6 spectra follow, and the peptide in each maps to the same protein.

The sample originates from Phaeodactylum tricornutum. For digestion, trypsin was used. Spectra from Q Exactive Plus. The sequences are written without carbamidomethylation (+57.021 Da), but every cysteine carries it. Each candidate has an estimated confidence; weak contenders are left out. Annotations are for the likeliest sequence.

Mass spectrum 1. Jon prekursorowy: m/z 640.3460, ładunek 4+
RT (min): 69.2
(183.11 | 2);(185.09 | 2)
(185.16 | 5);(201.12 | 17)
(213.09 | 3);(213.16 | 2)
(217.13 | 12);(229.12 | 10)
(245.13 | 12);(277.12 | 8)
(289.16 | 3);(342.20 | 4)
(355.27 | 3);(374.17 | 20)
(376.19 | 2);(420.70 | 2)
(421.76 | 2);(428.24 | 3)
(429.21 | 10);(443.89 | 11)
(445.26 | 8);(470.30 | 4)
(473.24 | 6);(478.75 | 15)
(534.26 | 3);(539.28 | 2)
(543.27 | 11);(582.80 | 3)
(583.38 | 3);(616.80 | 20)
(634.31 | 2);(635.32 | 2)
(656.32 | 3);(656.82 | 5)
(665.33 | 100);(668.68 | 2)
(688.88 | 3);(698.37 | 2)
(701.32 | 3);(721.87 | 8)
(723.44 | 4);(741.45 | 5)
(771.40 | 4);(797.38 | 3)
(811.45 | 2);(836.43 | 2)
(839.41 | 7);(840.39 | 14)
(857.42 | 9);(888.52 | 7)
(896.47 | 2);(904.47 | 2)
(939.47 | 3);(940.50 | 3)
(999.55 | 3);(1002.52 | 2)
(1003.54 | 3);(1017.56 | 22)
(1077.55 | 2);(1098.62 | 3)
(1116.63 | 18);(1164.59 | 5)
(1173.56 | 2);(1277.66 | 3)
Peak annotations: 289.16 = y2 +NR, 445.26 = y3 +R, 857.42 = y7, 429.21 = y7(2+), 478.75 = y8(2+) +V, 543.27 = y9(2+) +E, 616.80 = y10(2+) +F, 665.33 = y11(2+) +P, 443.89 = y11(3+), 721.87 = y12(2+) +I, 771.40 = y13(2+) +V, 355.27 = b3 +KLI, 470.30 = b4 +D, 583.38 = b5 +L, 741.45 = b7 +GT, 888.52 = b8 +F, 1017.56 = b9 +E, 1116.63 = b10 +V, 428.24 = y3-NH3, 839.41 = y7-H2O, 840.39 = y7-NH3, 420.70 = y7-NH3(2+), 939.47 = y8-NH3, 534.26 = y9-H2O(2+), 656.32 = y11-H2O(2+), 656.82 = y11-NH3(2+), 723.44 = b7-H2O, 999.55 = b9-H2O, 1098.62 = b10-H2O, 185.16 = internal-VI-CO, 201.12 = internal-ID-CO, 213.16 = internal-VI, 217.13 = internal-PF-CO, 229.12 = internal-ID, 245.13 = internal-PF, 277.12 = internal-FE, 342.20 = internal-LID, 374.17 = internal-PFE, 376.19 = internal-FEV, 473.24 = internal-PFEV
Sequence: KLIDLGTFEVIPFEVPAEDRNR (99%)

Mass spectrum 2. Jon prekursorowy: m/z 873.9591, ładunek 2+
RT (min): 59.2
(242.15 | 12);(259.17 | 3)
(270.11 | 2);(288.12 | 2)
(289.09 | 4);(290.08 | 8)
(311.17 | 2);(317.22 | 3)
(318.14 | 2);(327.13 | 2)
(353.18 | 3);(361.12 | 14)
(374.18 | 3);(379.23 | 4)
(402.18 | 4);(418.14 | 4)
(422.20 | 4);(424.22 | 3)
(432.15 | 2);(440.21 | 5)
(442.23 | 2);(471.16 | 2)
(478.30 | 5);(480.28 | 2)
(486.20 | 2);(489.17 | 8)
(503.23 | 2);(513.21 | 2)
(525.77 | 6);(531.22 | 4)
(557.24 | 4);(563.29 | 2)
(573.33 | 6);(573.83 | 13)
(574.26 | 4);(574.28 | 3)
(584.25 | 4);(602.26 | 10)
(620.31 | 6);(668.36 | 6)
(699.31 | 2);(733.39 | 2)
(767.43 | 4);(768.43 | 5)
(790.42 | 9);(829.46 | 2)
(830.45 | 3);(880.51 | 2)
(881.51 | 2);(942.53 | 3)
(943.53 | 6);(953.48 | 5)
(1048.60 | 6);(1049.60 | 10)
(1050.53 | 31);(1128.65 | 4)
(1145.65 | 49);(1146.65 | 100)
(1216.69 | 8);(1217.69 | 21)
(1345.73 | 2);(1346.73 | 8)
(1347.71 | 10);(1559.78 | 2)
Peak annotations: 317.22 = y3 +LGK, 480.28 = y4 +Y, 668.36 = y6 +ST, 767.43 = y7 +V, 880.51 = y8 +I, 1048.60 = y10 +PA, 1145.65 = y11 +P, 573.33 = y11(2+), 1216.69 = y12 +A, 1345.73 = y13 +E, 242.15 = b3 +LGA, 402.18 = b4 +C, 531.22 = b5 +E, 602.26 = b6 +A, 699.31 = b7 +P, 1559.78 = y15-NH3, 513.21 = b5-H2O, 584.25 = b6-H2O, 374.18 = a4, 503.23 = a5, 574.26 = a6, 289.09 = internal-GAC, 361.12 = internal-ACE, 379.23 = internal-PPAI, 418.14 = internal-GACE, 432.15 = internal-ACEA, 478.30 = internal-PPAIV, 881.51 = y8+i
Sequence: LGACEAPPAIVSTYLGK (99%)

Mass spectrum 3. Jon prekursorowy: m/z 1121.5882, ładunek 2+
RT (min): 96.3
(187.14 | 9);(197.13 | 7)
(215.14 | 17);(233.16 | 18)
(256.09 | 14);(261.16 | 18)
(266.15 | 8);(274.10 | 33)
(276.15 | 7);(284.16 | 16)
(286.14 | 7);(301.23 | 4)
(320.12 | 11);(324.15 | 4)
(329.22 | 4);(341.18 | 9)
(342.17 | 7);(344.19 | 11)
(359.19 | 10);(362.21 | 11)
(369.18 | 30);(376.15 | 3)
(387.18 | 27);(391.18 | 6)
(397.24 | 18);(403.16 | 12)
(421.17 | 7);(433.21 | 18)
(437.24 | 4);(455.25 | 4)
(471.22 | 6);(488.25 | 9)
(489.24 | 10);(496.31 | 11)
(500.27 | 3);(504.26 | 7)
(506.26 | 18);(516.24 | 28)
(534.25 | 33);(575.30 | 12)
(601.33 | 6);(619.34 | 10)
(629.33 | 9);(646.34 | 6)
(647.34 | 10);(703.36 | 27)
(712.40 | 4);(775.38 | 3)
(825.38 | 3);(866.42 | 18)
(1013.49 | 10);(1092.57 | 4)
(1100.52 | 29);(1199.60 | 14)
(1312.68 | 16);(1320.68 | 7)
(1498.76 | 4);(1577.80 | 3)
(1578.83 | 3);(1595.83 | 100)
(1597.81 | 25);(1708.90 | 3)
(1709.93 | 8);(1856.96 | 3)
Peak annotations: 276.15 = y2 +EK, 391.18 = y3 +D, 504.26 = y4 +L, 575.30 = y5 +A, 646.34 = y6 +A, 703.36 = y7 +G, 866.42 = y8 +Y, 1013.49 = y9 +F, 1100.52 = y10 +S, 1199.60 = y11 +V, 1312.68 = y12 +L, 1498.76 = y14 +SV, 1595.83 = y15 +P, 1708.90 = y16 +I, 274.10 = b3 +GDT, 387.18 = b4 +I, 534.25 = b5 +F, 647.34 = b6 +I, 1577.80 = y15-H2O, 256.09 = b3-H2O, 369.18 = b4-H2O, 516.24 = b5-H2O, 629.33 = b6-H2O, 1578.83 = b15-H2O, 359.19 = a4, 506.26 = a5, 619.34 = a6, 187.14 = internal-TI-CO, 197.13 = internal-TI-H2O, 215.14 = internal-TI, 233.16 = internal-IF-CO, 261.16 = internal-IF, 266.15 = internal-PSV-H2O, 284.16 = internal-PSV, 344.19 = internal-TIF-H2O, 362.21 = internal-TIF, 397.24 = internal-IPSV, 496.31 = internal-PSVLV
Sequence: GDTIFIPSVLVSFYGAALDEK (99%)

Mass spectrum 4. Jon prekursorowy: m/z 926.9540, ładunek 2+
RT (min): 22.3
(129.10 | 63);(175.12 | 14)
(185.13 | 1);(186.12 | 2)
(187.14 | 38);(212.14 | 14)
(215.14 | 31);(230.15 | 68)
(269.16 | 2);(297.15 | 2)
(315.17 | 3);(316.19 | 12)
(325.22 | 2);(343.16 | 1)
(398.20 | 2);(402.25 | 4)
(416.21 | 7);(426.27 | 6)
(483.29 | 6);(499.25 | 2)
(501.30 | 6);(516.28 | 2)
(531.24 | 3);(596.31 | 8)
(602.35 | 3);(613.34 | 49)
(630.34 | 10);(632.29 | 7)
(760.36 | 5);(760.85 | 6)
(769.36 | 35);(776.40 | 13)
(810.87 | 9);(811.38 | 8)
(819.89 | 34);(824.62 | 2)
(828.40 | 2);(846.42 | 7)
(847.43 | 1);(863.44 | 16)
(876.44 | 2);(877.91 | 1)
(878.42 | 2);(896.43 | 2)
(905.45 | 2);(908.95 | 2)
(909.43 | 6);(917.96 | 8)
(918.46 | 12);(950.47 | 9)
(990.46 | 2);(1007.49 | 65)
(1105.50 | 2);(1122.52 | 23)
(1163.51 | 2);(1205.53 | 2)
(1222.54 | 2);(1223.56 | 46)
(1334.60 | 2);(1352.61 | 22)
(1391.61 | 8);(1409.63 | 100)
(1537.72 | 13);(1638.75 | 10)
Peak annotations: 175.12 = y1 +R, 402.25 = y4 +GGL, 516.28 = y5 +N, 613.34 = y6 +P, 776.40 = y7 +Y, 863.44 = y8 +S, 950.47 = y9 +S, 1007.49 = y10 +G, 1122.52 = y11 +D, 1223.56 = y12 +T, 1352.61 = y13 +E, 1409.63 = y14 +G, 1537.72 = y15 +K, 769.36 = y15(2+), 1638.75 = y16 +T, 819.89 = y16(2+), 876.44 = y17(2+) +L, 215.14 = b2 +TL, 316.19 = b3 +T, 501.30 = b5 +KG, 630.34 = b6 +E, 846.42 = b8 +TD, 990.46 = b10 +GS, 499.25 = y5-NH3, 596.31 = y6-NH3, 1334.60 = y13-H2O, 1391.61 = y14-H2O, 760.36 = y15-H2O(2+), 760.85 = y15-NH3(2+), 426.27 = b4-H2O, 483.29 = b5-H2O, 828.40 = b8-H2O, 187.14 = a2, 602.35 = a6, 917.96 = parent-H2O(2+), 186.12 = internal-KG, 212.14 = internal-TK-H2O, 230.15 = internal-TK, 297.15 = internal-KGE-H2O, 315.17 = internal-KGE, 416.21 = internal-TKGE, 918.46 = parent-H2O(2+)+i
Sequence: TLTKGETDGSSYPNGGLR (99%)

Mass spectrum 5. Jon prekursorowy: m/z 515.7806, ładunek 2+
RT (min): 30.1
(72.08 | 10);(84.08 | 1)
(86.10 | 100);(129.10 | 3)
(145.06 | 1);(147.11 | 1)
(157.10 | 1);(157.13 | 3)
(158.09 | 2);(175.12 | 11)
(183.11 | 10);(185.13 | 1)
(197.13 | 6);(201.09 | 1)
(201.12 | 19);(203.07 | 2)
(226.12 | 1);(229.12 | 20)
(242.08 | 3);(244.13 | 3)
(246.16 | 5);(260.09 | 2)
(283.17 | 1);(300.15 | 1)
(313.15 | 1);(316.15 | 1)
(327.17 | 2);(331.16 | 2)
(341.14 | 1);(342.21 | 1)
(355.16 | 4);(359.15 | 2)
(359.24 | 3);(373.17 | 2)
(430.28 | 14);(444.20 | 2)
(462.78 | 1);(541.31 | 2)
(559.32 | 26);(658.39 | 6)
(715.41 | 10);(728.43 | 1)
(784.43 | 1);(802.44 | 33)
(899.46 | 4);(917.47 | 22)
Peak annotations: 175.12 = y1 +R, 246.16 = y2 +A, 359.24 = y3 +I, 430.28 = y4 +A, 559.32 = y5 +E, 658.39 = y6 +V, 715.41 = y7 +G, 802.44 = y8 +S, 917.47 = y9 +D, 229.12 = b2 +ID, 316.15 = b3 +S, 373.17 = b4 +G, 158.09 = y1-NH3, 342.21 = y3-NH3, 541.31 = y5-H2O, 784.43 = y8-H2O, 899.46 = y9-H2O, 355.16 = b4-H2O, 201.12 = a2, 129.10 = internal-GV-CO, 145.06 = internal-SG, 157.10 = internal-GV, 157.13 = internal-AI-CO, 185.13 = internal-AI, 201.09 = internal-EA, 203.07 = internal-DS, 226.12 = internal-SGV-H2O, 242.08 = internal-DSG-H2O, 244.13 = internal-SGV, 260.09 = internal-DSG, 300.15 = internal-VEA, 359.15 = internal-DSGV, 72.08 = immonium V, 86.10 = immonium L/I
Sequence: IDSGVEAIAR (99%)

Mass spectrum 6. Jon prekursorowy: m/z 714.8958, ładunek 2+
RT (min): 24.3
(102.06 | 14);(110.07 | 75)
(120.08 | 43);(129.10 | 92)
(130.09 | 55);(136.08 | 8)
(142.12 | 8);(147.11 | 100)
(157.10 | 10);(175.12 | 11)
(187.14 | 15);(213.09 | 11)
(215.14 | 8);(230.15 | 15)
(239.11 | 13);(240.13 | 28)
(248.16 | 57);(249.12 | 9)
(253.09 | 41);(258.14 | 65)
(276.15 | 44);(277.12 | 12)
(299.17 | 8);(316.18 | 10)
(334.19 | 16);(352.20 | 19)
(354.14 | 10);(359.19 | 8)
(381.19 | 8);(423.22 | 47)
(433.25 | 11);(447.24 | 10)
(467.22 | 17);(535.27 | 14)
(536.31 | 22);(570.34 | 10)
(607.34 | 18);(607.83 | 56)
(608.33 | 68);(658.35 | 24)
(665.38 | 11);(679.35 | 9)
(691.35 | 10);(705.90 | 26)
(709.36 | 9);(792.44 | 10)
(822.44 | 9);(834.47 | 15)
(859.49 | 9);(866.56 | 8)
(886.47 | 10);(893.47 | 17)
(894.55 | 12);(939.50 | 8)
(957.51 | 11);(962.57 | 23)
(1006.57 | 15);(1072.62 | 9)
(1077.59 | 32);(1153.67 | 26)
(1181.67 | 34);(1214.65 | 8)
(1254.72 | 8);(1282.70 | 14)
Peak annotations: 147.11 = y1 +K, 276.15 = y2 +E, 423.22 = y3 +F, 536.31 = y4 +L, 607.34 = y5 +A, 834.47 = y7 +NI, 962.57 = y8 +K, 1077.59 = y9 +D, 1214.65 = y10 +H, 607.83 = y10(2+), 658.35 = y11(2+) +T, 215.14 = b2 +LT, 352.20 = b3 +H, 467.22 = b4 +D, 709.36 = b6 +KN, 822.44 = b7 +I, 893.47 = b8 +A, 447.24 = b8(2+), 1006.57 = b9 +L, 129.10 = y1-H2O, 130.09 = y1-NH3, 258.14 = y2-H2O, 334.19 = b3-H2O, 691.35 = b6-H2O, 187.14 = a2, 239.11 = internal-TH, 249.12 = internal-FE-CO, 253.09 = internal-HD, 277.12 = internal-FE, 299.17 = internal-NIA, 354.14 = internal-THD, 381.19 = internal-HDK, 102.06 = immonium E, 110.07 = immonium H, 120.08 = immonium F, 608.33 = y10(2+)+i
Sequence: LTHDKNIALFEK (99%)

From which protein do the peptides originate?
GLNA, glutamine synthase (GLNA, B7G6Q6).

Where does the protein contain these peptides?
TLTKGETDGSSYPNGGLR (128-145), GDTIFIPSVLVSFYGAALDEK (166-186), LGACEAPPAIVSTYLGK (411-427), KLIDLGTFEVIPFEVPAEDRNR (449-470), IDSGVEAIAR (557-566), LTHDKNIALFEK (567-578).

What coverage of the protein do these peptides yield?
The sequence coverage is 100 of 716 residues, equal to 14%.